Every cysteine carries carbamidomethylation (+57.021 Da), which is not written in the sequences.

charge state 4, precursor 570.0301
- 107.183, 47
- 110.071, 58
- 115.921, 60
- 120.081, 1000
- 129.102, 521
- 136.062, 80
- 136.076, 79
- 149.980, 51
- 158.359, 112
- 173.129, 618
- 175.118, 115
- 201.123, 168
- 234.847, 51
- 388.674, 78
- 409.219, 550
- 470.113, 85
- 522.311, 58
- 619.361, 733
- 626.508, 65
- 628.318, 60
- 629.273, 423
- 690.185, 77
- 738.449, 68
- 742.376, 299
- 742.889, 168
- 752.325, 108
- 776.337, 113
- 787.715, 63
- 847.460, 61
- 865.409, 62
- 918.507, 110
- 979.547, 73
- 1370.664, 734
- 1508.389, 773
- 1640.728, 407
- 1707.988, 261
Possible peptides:
1. EGKTCAFIDAEHALDPIYAR, probability 90%
PTMs: only the fixed ones; Formula: C100H153N27O32S; Explained intensity: 58%; Bonds covered: 9 of 19; Protein: Protein RecA (recA, P0A7G8); Protein positions: 87-106; Protein's organism: Escherichia coli; Observed mass: 2276.091 Da
Labelled peaks:
ion	m/z
y1	175.12
y3	409.22
y4	522.31
y5	619.36
y7	847.46
y8	918.51
y11(2+)	628.32
y12	1370.66
y13(2+)	742.38
b6-H2O	629.27
b7-H2O	776.34
b7-H2O(2+)	388.67
b15-H2O	1640.73
immonium H	110.07
immonium F	120.08
immonium Y	136.08

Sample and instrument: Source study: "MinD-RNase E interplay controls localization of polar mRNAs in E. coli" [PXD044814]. Taxon: Escherichia coli. Proteolysis was carried out with trypsin. Analysis was carried out on Q Exactive Plus. Fragment m/z values are singly charged equivalents where a charge could be assigned, and as recorded otherwise.